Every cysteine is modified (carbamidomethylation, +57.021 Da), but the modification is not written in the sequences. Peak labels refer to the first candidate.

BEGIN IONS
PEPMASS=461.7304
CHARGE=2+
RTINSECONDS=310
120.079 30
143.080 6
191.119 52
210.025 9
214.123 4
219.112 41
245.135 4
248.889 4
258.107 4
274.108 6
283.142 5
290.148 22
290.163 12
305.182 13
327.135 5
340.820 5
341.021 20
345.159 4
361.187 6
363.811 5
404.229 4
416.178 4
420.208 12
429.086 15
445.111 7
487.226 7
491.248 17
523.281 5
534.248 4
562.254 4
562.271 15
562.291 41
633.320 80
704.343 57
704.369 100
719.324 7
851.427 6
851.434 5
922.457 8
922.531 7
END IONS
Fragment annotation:
- y3, 305.182
- y4, 420.208
- y5, 491.248
- y6, 562.291
- y7, 633.320
- y8, 704.369
- y9, 851.427
- b2, 219.112
- b3, 290.148
- b4, 361.187
- a2, 191.119
- parent, 922.457
- int. AA, 143.080
- int. AAD, 258.107
- F immonium, 120.079
ID: AFAAAADSAK
Confidence in the match: 90%
PTMs: none | Chemical formula: C40H63N11O14 | Precursor mass error: -10.1 ppm | Matched intensity: 66% | Backbone bonds with an ion: 7 of 9 | Measured neutral mass: 921.446 Da

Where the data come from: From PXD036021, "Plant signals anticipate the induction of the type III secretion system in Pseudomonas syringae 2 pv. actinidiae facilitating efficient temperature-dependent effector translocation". The biological source of the sample is Pseudomonas syringae. Culture supernatants concentrated (3 kDa), acetone precipitated, solubilized in urea/thiourea/CHAPS, trypsin digested; micro-LC C18, TripleTOF 5600+, DDA and DIA (SWATH) label-free. Digestion enzyme: trypsin. MS used: TripleTOF 5600.